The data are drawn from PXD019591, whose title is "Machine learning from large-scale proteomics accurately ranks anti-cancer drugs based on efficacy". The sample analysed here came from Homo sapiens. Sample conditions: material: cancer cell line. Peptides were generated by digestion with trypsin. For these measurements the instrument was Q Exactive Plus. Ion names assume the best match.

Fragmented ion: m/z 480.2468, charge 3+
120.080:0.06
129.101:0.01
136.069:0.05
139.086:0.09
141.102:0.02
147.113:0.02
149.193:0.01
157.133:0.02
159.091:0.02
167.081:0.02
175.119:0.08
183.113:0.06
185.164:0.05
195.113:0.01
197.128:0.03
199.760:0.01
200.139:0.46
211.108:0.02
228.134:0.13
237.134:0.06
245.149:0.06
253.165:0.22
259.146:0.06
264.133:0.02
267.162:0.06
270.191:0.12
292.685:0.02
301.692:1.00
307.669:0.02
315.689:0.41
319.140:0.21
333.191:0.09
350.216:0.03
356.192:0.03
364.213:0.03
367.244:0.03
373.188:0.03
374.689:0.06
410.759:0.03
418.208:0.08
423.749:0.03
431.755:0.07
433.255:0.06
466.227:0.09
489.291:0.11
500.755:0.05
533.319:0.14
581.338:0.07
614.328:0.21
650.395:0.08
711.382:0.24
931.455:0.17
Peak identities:
319.140: y2+ +HY
418.208: y3+ +V
259.146: y4++ +V
614.328: y5+ +P
307.669: y5++
711.382: y6+ +P
356.192: y6++
270.191: b2+ +LR
367.244: b3+ +P
253.165: b2-NH3+
350.216: b3-NH3+
175.119: b3-H2O++
533.319: b5-H3PO4+
267.162: b5-H3PO4++
315.689: b6-H3PO4++
364.213: b7-H3PO4++
433.255: internal-PVVH
Leading candidate: LRPPS[Phospho]PPPVVHY
Conf.: 99%
Mass error: +1.1 ppm | Backbone bonds with an ion: 7 of 11 | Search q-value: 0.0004 | Order taken from the database: L1-R2, P4-P6, H11-Y12